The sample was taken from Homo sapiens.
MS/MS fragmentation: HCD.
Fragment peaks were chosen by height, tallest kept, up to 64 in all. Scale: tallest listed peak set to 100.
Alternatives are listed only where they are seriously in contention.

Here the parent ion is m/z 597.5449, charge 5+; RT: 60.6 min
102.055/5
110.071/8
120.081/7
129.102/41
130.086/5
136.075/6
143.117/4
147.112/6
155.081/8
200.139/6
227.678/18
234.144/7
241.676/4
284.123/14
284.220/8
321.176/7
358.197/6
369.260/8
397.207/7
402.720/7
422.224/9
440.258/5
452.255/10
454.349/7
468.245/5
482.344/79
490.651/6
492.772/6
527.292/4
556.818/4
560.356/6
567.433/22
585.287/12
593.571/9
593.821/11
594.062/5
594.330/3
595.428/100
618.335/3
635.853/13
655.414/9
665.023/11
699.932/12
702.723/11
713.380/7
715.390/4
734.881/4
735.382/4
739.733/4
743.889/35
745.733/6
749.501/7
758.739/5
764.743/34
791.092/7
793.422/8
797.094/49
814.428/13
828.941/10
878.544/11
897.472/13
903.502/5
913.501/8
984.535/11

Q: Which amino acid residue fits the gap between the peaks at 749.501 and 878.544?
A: Gap 129.043: glutamate (E), residue mass 129.043.

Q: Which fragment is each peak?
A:
m/z 595.428: b5
m/z 482.344: b4
m/z 797.094: y23 3+
m/z 129.102: y1-H2O
m/z 743.889: y14 2+
m/z 764.743: y22 3+
m/z 567.433: a5
m/z 284.123: PGE internal
m/z 635.853: y12 2+
m/z 814.428: y7
m/z 897.472: y17 2+
m/z 699.932: b13 2+
m/z 585.287: y5
m/z 878.544: b8
m/z 702.723: y20 3+
m/z 665.023: y19 3+
m/z 984.535: y9
m/z 828.941: y16 2+
m/z 422.224: y4
m/z 793.422: y15 2+
m/z 155.081: PG internal
m/z 369.260: b3
m/z 913.501: y8
m/z 110.071: imm(H)
m/z 749.501: b7
m/z 397.207: LPGE internal
m/z 454.349: a4
m/z 321.176: y3
m/z 234.144: y2
m/z 120.081: b2-NH3 2+
m/z 713.380: y6
m/z 136.075: imm(Y)
m/z 745.733: y21 3+
m/z 200.139: AK internal
m/z 147.112: y1
m/z 492.772: y9 2+
m/z 102.055: imm(E)
m/z 130.086: y1-NH3
m/z 468.245: PGELA internal
m/z 735.382: y14-NH3 2+
m/z 241.676: b4 2+
m/z 556.818: y10 2+
m/z 734.881: y14-H2O 2+

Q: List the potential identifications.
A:
1. VRLLLPGELAKHAVSEGTKAVTKYTSSK	confident

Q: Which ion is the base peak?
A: Identity of m/z 595.428: b5 - the first 5 residues (VRLLL), charge 1+.